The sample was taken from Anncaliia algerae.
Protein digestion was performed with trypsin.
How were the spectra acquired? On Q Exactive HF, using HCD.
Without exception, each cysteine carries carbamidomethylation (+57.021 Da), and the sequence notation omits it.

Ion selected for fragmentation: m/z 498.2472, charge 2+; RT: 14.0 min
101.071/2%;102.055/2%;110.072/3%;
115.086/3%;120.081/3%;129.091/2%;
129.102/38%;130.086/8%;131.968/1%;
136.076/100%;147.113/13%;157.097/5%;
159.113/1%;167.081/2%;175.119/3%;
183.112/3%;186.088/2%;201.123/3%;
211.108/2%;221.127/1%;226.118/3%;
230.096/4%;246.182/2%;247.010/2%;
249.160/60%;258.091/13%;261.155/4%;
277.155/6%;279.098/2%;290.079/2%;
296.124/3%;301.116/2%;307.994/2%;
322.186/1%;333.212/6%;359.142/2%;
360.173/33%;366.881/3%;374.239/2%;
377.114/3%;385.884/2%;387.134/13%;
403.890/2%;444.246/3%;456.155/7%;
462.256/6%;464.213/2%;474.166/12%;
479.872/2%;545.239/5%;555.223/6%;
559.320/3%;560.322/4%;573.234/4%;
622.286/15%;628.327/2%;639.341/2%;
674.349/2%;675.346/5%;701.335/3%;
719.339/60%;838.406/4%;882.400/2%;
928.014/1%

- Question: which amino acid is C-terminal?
  Lysine, i.e. K.

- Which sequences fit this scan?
  LYPCESVK
Confidence in the match: confident, 99%
Alternatives: nothing close

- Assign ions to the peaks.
  m/z 147.113: y1 +K
m/z 246.182: y2 +V
m/z 333.212: y3 +S
m/z 462.256: y4 +E
m/z 622.286: y5 +C
m/z 719.339: y6 +P
m/z 360.173: y6++
m/z 882.400: y7 +Y
m/z 277.155: b2 +LY
m/z 129.102: y1-H2O
m/z 130.086: y1-NH3
m/z 444.246: y4-H2O
m/z 701.335: y6-H2O
m/z 249.160: a2
m/z 230.096: PC-CO internal
m/z 258.091: PC internal
m/z 290.079: CE internal
m/z 377.114: CES internal
m/z 387.134: PCE internal
m/z 474.166: PCES internal
m/z 573.234: PCESV internal
m/z 102.055: imm. E
m/z 136.076: imm. Y

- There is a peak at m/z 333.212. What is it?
  The ion y3 accounts for m/z 333.212: the last 3 residues (SVK), charge 1+.

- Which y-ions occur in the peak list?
  y1, y2, y3, y4, y5, y6 and y7.

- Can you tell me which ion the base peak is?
  m/z: 136.076 | Ion: imm. Y | Description: the immonium ion of tyrosine